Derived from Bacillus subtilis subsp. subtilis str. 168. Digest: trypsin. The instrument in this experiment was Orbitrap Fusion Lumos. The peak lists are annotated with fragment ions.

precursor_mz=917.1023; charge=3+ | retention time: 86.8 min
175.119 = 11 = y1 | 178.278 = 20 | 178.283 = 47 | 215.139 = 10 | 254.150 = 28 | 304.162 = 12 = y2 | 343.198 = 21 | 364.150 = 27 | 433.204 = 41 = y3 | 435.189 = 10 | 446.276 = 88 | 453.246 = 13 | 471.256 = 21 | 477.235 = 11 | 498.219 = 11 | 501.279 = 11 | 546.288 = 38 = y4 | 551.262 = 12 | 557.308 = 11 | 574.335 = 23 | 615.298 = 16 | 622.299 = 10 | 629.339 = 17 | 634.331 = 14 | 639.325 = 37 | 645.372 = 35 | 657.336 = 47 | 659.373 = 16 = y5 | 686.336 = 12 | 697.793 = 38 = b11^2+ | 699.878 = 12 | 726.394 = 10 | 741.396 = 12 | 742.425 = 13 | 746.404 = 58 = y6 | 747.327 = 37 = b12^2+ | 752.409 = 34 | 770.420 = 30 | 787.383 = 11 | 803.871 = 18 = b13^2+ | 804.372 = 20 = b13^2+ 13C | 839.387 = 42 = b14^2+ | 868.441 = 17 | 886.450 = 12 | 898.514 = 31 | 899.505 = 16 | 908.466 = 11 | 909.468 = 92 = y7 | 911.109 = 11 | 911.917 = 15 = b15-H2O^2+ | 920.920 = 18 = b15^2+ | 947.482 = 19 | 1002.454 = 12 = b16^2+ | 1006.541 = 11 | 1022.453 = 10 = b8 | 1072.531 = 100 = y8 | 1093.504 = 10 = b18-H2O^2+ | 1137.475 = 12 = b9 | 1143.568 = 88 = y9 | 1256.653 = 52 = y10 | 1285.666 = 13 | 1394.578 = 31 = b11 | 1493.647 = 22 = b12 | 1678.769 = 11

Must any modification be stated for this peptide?
None to report.

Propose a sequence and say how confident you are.
KLFDEMEEDQEVLAYYSLLEER [firm]